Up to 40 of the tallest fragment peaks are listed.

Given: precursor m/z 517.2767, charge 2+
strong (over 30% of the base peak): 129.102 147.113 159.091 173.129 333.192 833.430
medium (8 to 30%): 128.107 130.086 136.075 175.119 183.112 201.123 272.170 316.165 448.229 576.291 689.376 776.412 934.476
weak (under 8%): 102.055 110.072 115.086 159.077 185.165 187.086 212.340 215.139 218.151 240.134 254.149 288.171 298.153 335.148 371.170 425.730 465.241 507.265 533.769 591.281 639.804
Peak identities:
- y1, 175.119
- y2, 335.148
- y3, 448.229
- y4, 576.291
- y5, 689.376
- y6, 776.412
- y7, 833.430
- y8, 934.476
- b2, 201.123
- b2-18, 183.112
- b3-18, 240.134
- a2, 173.129
Best candidate: VTGSIQLC(+57.02)R (99%)
Chemical formula: C42H76N14O14S
Theoretical neutral mass: 1032.5386 Da
Share of listed intensity explained: 39%
Bond coverage: 8 of 8
From protein: Sarcoplasmic/endoplasmic reticulum calcium ATPase 1 (Atp2a1, Q8R429)
Protein's organism: Mus musculus
Observed mass: 1032.539 Da
Cleavage: one end was not made by the enzyme

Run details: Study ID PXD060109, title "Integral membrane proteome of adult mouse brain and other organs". organism=Mus musculus. Sample details: genotype: wild type; material: skeletal muscle; extract: integral membrane fraction (carbonate-extracted); time: adult. Digestion: trypsin.